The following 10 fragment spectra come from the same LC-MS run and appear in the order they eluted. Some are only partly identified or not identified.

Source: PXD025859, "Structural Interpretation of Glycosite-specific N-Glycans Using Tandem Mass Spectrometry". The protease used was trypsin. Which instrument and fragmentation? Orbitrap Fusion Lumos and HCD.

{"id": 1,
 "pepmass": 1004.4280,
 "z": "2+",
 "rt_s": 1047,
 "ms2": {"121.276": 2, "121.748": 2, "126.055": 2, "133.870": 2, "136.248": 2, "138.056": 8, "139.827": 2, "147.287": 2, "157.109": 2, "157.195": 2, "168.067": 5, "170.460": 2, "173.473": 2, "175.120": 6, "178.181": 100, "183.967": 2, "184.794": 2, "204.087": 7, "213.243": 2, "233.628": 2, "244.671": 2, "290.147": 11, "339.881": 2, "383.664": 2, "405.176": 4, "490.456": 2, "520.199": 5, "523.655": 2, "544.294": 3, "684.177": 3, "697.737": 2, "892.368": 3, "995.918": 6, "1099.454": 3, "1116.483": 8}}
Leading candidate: RKEEEEAEDKEDDDDR (probable, 90%)
Annotation:
- 157.11: y1-H2O
- 175.12: y1
- 290.15: y2
- 405.18: y3
- 520.20: y4
- 892.37: y7
- 995.92: precursor-NH3²⁺
- 1099.45: b9-NH3
- 1116.48: b9

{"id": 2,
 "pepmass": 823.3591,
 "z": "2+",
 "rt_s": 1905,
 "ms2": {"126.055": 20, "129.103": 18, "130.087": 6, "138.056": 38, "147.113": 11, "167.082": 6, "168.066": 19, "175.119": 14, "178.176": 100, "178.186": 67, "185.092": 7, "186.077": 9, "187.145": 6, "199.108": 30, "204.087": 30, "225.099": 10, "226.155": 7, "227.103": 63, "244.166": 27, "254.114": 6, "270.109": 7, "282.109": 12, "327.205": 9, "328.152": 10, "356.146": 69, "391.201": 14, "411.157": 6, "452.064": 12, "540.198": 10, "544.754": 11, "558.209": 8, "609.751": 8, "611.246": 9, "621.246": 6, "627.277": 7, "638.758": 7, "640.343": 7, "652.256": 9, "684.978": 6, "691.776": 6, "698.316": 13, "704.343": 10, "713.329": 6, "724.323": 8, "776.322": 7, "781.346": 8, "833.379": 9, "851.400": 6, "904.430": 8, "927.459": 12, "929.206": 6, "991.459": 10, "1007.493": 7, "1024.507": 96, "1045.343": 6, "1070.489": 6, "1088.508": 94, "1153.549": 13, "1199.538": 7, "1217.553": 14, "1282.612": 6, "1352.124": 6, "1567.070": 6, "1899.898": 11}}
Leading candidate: DSPEEPSAENQAM[Oxidation]PK (confident, 99%)
Annotation:
- 129.10: y1-H2O
- 130.09: y1-NH3
- 147.11: y1
- 226.16: y2-H2O
- 244.17: y2
- 282.11: b3-H2O
- 327.21: y3-CH4SO
- 356.15: internal PEE
- 391.20: y3
- 411.16: b4-H2O
- 540.20: b5-H2O
- 544.75: y10²⁺
- 558.21: b5
- 627.28: internal PSAENQ
- 640.34: y6-CH4SO
- 704.34: y6
- 713.33: y13-H2O²⁺
- 833.38: y7
- 904.43: y8
- 927.46: y9-CH4SO
- 991.46: y9
- 1024.51: y10-CH4SO
- 1070.49: y10-H2O
- 1088.51: y10
- 1153.55: y11-CH4SO
- 1199.54: y11-H2O
- 1217.55: y11

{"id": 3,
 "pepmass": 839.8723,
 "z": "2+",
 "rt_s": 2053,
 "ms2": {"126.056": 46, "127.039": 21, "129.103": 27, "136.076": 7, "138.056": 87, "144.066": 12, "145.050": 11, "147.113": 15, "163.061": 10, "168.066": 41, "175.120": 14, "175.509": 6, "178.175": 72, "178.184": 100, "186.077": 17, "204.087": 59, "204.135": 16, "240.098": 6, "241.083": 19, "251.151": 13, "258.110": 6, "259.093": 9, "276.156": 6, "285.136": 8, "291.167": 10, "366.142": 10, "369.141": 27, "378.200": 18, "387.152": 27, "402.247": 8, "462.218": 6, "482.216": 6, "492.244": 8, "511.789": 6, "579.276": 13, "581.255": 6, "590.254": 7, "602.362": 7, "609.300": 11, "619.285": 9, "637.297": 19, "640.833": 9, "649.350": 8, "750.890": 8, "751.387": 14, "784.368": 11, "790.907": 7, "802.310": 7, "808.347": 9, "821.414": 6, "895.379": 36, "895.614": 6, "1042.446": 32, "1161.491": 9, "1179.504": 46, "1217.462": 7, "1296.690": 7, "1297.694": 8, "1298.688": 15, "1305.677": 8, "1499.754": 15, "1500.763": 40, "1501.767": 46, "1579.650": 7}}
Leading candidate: EEQIHFSNDSNSSGK (confident, 99%)
Annotation:
- 129.10: y1-H2O
- 147.11: y1
- 204.14: y2
- 241.08: b2-H2O
- 259.09: b2
- 291.17: y3
- 369.14: b3-H2O
- 378.20: y4
- 387.15: b3
- 492.24: y5
- 579.28: y6
- 581.26: y11-H2O²⁺
- 590.25: y11²⁺
- 609.30: a5
- 619.29: b5-H2O
- 637.30: b5
- 784.37: b6
- 808.35: y8
- 895.38: y9
- 1042.45: y10
- 1161.49: y11-H2O
- 1179.50: y11

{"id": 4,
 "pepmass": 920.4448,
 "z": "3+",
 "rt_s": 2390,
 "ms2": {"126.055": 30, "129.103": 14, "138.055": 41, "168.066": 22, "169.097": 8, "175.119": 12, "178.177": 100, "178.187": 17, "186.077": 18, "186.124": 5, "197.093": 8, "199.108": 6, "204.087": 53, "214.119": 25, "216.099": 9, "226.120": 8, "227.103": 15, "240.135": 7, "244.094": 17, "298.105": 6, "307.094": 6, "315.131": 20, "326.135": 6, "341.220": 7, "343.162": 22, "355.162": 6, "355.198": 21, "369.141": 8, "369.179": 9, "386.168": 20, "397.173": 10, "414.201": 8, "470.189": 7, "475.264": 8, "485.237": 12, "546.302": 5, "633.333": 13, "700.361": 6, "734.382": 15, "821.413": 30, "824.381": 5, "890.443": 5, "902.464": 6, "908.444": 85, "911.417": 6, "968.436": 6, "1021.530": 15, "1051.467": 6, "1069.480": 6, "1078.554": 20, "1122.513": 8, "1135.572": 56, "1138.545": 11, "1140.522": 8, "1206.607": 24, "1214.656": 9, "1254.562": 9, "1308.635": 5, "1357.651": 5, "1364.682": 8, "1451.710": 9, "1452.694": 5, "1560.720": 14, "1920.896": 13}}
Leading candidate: VNEAAPEKPQEDSGTAGGISSTSASVNR (confident, 99%)
Annotation:
- 169.10: internal AP
- 175.12: y1
- 186.12: a2
- 197.09: b2-NH3
- 199.11: internal PE-CO
- 214.12: b2
- 216.10: internal NE-CO
- 226.12: internal PQ
- 227.10: internal PE
- 240.14: internal AAP
- 244.09: internal NE
- 315.13: internal NEA
- 326.14: b3-NH3
- 343.16: b3
- 355.16: internal PQE
- 355.20: internal PEK
- 369.18: internal EAAP
- 386.17: internal NEAA
- 397.17: b4-NH3
- 414.20: b4
- 470.19: internal PQED
- 475.26: y4
- 485.24: b5
- 546.30: y5
- 633.33: y6
- 734.38: y7
- 821.41: y8
- 890.44: y9-H2O
- 908.44: y9
- 1021.53: y10
- 1078.55: y11
- 1135.57: y12
- 1206.61: y13
- 1364.68: y15
- 1451.71: y16
- 1920.90: y20

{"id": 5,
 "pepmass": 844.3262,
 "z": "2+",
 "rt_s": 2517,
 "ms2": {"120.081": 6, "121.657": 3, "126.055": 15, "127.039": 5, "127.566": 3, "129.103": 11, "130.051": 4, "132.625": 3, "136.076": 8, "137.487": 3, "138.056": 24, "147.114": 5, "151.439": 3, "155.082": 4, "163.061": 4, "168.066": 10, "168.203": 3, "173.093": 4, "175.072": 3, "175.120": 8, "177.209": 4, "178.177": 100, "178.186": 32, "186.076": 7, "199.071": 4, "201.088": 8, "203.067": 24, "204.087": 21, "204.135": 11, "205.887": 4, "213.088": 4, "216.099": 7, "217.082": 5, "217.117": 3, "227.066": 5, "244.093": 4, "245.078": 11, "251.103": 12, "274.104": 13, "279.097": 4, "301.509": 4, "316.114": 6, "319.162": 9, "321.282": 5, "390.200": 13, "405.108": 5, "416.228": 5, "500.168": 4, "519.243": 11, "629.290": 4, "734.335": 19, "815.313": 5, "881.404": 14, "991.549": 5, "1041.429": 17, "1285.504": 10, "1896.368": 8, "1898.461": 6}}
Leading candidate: SDAEDEC[Carbamidomethyl]FSQEADGK (confident, 99%)
Annotation:
- 120.08: imm. F
- 129.10: y1-H2O
- 147.11: y1
- 175.07: a2
- 203.07: b2
- 204.14: y2
- 244.09: internal ADG
- 274.10: b3
- 316.11: internal DAE
- 319.16: y3
- 390.20: y4
- 405.11: internal DEC[Carbamidomethyl]
- 500.17: b5-H2O
- 519.24: y5
- 629.29: y6-H2O
- 734.34: y7
- 881.40: y8
- 1041.43: y9
- 1285.50: y11

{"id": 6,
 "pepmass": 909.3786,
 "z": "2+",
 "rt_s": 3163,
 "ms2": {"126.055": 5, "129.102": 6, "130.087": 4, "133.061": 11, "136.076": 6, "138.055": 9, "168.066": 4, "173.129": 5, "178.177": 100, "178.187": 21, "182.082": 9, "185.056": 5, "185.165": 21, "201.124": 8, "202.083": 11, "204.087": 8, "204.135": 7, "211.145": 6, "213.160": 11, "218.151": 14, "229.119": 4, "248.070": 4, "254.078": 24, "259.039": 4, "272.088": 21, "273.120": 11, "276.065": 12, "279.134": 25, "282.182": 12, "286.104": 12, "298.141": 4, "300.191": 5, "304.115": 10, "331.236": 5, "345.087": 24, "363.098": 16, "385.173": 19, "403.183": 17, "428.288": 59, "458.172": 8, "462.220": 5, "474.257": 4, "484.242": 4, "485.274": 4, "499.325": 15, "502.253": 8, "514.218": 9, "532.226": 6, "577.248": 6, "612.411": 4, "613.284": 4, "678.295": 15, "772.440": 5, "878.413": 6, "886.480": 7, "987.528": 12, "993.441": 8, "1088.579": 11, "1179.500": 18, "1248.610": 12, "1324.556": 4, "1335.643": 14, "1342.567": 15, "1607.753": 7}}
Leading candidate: DC[Carbamidomethyl]SIYGEDTVTDEEGK (confident, 99%)
Annotation:
- 129.10: y1-H2O
- 130.09: y1-NH3
- 136.08: imm. Y
- 204.14: y2
- 248.07: a2
- 276.07: b2
- 345.09: b3-H2O
- 363.10: b3
- 458.17: b4-H2O
- 462.22: y4
- 577.25: y5
- 678.30: y6
- 878.41: y8
- 993.44: y9
- 1179.50: y11
- 1324.56: y12-H2O
- 1342.57: y12

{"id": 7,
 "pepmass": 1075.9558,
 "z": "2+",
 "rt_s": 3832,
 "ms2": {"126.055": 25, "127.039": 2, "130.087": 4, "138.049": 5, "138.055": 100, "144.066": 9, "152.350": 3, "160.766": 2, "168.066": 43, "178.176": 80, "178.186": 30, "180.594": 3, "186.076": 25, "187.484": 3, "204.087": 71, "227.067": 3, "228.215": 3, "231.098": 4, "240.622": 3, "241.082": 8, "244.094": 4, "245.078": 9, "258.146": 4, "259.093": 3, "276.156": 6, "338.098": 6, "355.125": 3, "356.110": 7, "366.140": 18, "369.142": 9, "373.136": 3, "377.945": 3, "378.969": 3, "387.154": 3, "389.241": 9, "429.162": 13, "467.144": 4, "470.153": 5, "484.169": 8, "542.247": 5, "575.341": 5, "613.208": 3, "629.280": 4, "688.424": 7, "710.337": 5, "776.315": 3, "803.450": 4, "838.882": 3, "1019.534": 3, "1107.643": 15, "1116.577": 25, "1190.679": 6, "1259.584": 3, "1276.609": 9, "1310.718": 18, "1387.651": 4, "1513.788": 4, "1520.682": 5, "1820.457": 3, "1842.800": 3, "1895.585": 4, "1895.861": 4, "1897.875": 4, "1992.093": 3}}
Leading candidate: EEQDEDEC[Carbamidomethyl]PSEDLSVLEK (confident, 99%)
Annotation:
- 130.09: y1-NH3
- 231.10: a2
- 241.08: b2-H2O
- 258.15: y2-H2O
- 259.09: b2
- 276.16: y2
- 369.14: b3-H2O
- 387.15: b3
- 389.24: y3
- 484.17: b4-H2O
- 575.34: y5
- 613.21: b5-H2O
- 688.42: y6
- 803.45: y7
- 1019.53: y9
- 1116.58: y10
- 1259.58: y11-NH3
- 1276.61: y11
- 1387.65: y12-H2O
- 1520.68: y13

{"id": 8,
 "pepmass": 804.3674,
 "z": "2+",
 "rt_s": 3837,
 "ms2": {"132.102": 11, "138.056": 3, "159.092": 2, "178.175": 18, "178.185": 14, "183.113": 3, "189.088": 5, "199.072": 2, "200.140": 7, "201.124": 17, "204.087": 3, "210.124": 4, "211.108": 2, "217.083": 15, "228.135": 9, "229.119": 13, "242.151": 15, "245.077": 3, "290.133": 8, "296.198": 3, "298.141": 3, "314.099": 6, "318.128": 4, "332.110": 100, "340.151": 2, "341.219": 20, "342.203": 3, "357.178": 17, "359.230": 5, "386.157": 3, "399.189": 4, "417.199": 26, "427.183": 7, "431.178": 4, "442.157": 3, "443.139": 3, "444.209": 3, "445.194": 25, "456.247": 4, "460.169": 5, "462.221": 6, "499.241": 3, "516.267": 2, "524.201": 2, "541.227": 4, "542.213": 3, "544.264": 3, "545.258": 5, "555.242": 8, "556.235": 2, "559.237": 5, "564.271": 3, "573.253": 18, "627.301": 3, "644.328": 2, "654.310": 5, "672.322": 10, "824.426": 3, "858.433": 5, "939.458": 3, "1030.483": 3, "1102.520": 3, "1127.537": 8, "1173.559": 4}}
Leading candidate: WMYPGDGPLQSNDK (possible, 50%)
Annotation:
- 159.09: imm. W
- 290.13: a2
- 318.13: b2
- 564.27: y11²⁺
- 858.43: y8
- 1030.48: y10
- 1127.54: y11

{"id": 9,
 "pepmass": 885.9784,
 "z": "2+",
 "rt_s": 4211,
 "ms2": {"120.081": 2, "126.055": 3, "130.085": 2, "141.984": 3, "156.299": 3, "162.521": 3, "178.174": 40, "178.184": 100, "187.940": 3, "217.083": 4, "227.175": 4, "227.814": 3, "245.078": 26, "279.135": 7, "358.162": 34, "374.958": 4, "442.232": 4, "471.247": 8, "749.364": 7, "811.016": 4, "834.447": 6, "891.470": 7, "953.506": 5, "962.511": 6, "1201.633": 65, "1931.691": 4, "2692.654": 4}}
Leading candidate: DELLVPAAAGPYATVQR (probable, 90%)
Annotation:
- 217.08: a2
- 227.18: internal LL
- 245.08: b2
- 358.16: b3
- 471.25: b4
- 834.45: y7
- 891.47: y8
- 962.51: y9
- 1201.63: y12

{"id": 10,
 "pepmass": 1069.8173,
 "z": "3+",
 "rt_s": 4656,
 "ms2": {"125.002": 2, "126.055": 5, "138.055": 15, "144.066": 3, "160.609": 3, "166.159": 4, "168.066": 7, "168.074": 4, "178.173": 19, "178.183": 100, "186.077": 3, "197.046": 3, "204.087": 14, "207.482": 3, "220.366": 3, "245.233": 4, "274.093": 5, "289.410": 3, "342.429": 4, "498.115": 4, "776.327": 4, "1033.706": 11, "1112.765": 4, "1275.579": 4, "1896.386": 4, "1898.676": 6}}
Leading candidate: unassigned